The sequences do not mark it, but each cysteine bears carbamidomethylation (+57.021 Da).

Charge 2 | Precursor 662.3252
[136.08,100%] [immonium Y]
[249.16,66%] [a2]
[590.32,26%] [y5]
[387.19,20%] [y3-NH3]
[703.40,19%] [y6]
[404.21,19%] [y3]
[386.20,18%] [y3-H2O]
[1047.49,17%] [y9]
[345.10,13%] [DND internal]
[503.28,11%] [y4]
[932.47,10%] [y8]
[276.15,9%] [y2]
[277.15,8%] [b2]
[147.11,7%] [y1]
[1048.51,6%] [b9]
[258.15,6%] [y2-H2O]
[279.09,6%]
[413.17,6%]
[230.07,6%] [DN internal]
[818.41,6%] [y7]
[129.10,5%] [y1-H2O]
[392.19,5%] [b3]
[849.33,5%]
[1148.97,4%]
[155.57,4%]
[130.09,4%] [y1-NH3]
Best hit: LYDNDLSVQEK
Match confidence: 0.99
Alternative assignments: none
Modifications: none; Molecular formula: C57H90N14O22; Calculated monoisotopic mass: 1322.6354 Da; Share of listed intensity explained: 94%; Source protein: Formate--tetrahydrofolate ligase (fhs, Q04K90); Location: 437-447

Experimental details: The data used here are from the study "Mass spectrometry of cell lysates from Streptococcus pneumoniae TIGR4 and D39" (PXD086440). Species listed for the study: Streptococcus pneumoniae TIGR4 and Streptococcus pneumoniae D39. Proteolytic enzyme: trypsin. The experiment used Q Exactive HF as its mass spectrometer.